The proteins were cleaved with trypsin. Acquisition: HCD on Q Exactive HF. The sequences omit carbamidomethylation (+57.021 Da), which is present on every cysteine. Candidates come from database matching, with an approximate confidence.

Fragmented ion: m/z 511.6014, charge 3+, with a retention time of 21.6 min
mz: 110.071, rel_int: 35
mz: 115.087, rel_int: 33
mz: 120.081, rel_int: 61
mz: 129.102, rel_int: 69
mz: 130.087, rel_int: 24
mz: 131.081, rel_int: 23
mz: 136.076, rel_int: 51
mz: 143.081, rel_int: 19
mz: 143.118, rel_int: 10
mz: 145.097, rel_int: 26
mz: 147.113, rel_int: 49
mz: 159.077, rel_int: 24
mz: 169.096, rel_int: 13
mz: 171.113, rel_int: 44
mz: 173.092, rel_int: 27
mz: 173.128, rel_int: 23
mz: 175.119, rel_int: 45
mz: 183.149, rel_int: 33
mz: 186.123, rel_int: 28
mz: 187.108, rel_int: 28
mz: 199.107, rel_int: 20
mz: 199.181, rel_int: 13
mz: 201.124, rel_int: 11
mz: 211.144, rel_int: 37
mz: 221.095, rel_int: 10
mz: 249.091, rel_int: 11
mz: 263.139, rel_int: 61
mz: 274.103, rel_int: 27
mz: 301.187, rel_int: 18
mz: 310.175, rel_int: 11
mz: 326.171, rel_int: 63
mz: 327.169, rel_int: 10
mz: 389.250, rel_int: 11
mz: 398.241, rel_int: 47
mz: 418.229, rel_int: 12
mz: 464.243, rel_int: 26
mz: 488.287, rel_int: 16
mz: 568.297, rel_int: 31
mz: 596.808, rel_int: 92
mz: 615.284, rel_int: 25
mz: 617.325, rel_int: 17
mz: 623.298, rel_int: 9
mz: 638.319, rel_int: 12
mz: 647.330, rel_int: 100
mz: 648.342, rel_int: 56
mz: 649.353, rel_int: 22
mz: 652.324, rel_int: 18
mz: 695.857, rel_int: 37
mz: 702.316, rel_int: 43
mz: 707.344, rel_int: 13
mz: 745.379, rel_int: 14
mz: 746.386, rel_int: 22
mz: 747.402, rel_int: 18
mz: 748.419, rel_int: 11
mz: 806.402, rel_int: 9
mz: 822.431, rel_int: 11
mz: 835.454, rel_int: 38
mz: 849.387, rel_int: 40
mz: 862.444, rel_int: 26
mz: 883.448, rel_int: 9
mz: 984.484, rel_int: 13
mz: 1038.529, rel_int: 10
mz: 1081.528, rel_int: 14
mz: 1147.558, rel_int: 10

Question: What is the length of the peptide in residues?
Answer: 15 amino acid residues.

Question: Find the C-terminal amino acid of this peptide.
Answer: K (lysine).

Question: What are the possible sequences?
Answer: AAPTGPPRPFSSGYK
P(correct): 99%
Competing matches: nothing close

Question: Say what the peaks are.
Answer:
- a2, 115.087
- F immonium, 120.081
- y1-H2O, 129.102
- y1-NH3, 130.087
- Y immonium, 136.076
- b2, 143.081
- y1, 147.113
- y2, 310.175
- y13³⁺, 464.243
- y10²⁺, 568.297
- y11²⁺, 596.808
- y12²⁺, 647.330
- y13²⁺, 695.857
- y9, 1038.529